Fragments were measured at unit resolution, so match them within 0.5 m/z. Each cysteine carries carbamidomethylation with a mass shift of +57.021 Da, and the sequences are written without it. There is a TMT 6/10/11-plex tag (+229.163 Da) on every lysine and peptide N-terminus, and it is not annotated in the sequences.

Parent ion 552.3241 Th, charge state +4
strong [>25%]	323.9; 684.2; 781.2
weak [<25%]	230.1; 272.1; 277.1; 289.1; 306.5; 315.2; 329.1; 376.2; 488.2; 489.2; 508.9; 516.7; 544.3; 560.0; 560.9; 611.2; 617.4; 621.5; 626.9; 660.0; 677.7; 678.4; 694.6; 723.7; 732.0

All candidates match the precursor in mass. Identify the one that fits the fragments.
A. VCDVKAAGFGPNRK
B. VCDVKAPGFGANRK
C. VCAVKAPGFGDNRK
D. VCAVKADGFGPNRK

Best fit: C
Matched b and y ion counts: 8 for A, 7 for B, 14 for C and 12 for D.

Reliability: almost certain, 99%
Peaks accounted for: {"y3^2+": 323.9, "y1": 376.2, "b2": 489.2, "b5^2+": 508.9, "b6^2+": 544.3, "b8^2+": 621.5, "y13^3+": 626.9, "b11^2+": 781.2}